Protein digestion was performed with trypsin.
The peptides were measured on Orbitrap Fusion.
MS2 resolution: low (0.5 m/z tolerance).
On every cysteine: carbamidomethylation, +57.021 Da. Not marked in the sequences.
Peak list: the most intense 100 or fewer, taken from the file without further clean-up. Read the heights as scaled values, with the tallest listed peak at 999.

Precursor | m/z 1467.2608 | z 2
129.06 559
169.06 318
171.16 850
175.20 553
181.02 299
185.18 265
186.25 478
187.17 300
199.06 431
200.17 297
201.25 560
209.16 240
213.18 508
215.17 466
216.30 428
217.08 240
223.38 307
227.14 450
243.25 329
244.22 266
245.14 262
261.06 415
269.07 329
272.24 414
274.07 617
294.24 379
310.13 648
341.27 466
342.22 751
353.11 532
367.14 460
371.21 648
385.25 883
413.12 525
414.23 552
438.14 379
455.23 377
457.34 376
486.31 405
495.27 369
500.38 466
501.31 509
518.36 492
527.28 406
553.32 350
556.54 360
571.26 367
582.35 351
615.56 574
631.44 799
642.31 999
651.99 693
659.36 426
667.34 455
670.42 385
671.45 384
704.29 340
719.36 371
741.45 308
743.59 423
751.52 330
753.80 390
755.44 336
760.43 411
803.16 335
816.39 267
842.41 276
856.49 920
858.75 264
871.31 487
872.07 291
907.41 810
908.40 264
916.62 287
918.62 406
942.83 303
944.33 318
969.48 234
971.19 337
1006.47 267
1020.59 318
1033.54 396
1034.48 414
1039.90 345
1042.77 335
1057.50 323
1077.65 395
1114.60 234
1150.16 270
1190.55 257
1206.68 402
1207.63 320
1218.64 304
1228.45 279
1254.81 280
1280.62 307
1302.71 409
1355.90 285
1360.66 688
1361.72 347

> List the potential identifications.
ITPTADAADLKGVDFVIEAVFENQELK
Confidence: almost certain, 99%

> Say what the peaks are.
b(2) = 215.17 | b(3)-H2O = 294.24 | b(4) = 413.12 | y(5) = 631.44 | b(7) = 670.42 | b(8) = 741.45 | y(6) = 760.43 | b(9) = 856.49 | y(7) = 907.41 | y(7) 13C = 908.40 | b(10) = 969.48 | y(8) = 1006.47 | y(9) = 1077.65 | y(10) = 1206.68 | y(10) 13C = 1207.63